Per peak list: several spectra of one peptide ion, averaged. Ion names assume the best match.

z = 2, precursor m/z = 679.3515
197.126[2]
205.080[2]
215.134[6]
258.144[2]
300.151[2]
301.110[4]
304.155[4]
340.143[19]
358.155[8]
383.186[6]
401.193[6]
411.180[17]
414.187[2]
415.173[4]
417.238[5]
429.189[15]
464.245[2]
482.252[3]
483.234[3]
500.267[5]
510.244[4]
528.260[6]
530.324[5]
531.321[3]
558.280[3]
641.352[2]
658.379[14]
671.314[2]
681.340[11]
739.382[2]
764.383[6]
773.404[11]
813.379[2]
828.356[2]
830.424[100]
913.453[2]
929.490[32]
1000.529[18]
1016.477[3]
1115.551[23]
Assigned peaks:
a2	215.13
LDA internal	300.15
GDQ internal	301.11
y2	304.16
b3-H2O	340.14
b3	358.16
a4	401.19
b4-H2O	411.18
GDQI internal	414.19
y3	417.24
b4	429.19
a5	500.27
b5-H2O	510.24
b5	528.26
y4	530.32
y4 M+1	531.32
y10++	558.28
y5-NH3	641.35
y5	658.38
y6	773.40
b8	828.36
y7	830.42
y8	929.49
y9	1000.53
y10	1115.55
Match: ELDAVGDQILER
Chance of being right: 99%
Mods: none
Matched intensity: 86%
Bond coverage: 9 of 11
Residues whose order the peaks leave open: E1-L2, E11-R12

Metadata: Sample: Zea mays. Fragmentation = CID.